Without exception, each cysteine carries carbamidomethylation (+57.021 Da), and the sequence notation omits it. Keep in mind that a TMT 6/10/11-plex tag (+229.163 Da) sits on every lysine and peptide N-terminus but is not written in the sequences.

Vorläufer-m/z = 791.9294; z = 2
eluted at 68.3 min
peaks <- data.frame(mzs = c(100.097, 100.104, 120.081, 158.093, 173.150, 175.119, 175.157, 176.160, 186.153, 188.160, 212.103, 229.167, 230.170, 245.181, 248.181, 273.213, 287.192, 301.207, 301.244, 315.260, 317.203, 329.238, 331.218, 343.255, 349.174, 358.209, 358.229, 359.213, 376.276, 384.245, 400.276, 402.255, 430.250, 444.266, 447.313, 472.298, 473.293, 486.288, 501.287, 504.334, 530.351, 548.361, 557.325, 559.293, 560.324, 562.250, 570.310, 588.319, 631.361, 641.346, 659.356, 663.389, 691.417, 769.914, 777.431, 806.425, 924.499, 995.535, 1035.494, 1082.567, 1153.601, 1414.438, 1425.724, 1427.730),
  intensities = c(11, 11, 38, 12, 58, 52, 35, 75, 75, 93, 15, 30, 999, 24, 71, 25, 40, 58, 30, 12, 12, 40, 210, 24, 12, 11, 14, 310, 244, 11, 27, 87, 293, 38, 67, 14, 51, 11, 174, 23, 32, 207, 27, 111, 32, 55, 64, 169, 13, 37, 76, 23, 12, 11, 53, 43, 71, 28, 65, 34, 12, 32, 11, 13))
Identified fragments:
- 230.170: whole tag
- 359.213: b1
- 430.250: b2
- 376.276: y1
- 331.218: a1
- 548.361: y3
- 501.287: b3
- 588.319: b4
- 402.255: a2
- 659.356: b5
- 924.499: y7
- 447.313: y2
- 1035.494: b9
- 570.310: b4-H2O
- 777.431: y6
- 473.293: a3
- 806.425: b6
- 120.081: Imm-F
- 641.346: b5-H2O
- 1082.567: y9
- 530.351: y3-H2O
- 560.324: a4
- 995.535: y8
- 663.389: y4
- 631.361: a5
- 1153.601: y10
Match: EAASAFGGDTAK (prob. 0.99)
Modifications: only the fixed ones; Theoretical neutral mass: 1581.8404 Da; Mass error: +2.4 ppm; Matched intensity: 74%; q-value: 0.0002; Precursor neutral mass: 1581.844 Da; Order taken from the database: none

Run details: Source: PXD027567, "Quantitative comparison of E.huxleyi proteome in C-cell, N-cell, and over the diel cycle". The sample material stems from Emiliania huxleyi. For digestion, trypsin was used. Fragment spectra were generated by HCD and measured on Q Exactive HF.